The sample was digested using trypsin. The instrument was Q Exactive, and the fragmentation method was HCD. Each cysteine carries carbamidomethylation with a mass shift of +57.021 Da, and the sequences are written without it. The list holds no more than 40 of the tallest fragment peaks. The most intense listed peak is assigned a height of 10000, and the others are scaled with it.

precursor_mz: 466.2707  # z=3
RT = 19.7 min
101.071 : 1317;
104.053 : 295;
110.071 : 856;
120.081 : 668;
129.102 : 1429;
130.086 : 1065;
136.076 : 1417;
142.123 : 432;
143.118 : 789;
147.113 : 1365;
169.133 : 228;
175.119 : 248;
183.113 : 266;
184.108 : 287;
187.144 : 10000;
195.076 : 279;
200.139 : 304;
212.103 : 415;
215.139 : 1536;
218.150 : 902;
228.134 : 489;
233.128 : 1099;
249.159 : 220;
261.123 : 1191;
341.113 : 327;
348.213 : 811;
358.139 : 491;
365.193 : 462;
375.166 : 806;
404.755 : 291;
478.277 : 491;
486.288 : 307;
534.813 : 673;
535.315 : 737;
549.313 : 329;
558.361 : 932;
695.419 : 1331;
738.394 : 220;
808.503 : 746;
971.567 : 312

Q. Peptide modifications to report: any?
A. No, none.

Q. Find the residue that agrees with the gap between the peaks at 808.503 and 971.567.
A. They sit 163.064 apart, and that matches tyrosine (Y) (residue mass 163.063).

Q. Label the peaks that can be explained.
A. 110.07 imm H; 129.10 y1-H2O+; 130.09 y1-NH3+; 136.08 imm Y; 147.11 y1+; 184.11 internal-NP-CO; 187.14 a2+; 200.14 y2-H2O+; 212.10 internal-NP; 215.14 b2+; 218.15 y2+; 228.13 internal-LN; 233.13 internal-PY-CO; 261.12 internal-PY; 348.21 y7++; 365.19 internal-IHGG; 375.17 internal-NPY; 404.76 y8++; 486.29 y9++; 534.81 y10++; 535.32 y10++ 13C; 558.36 y6+; 695.42 y7+; 808.50 y8+; 971.57 y9+

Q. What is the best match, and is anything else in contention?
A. TLNPYIHGGLLAK 99%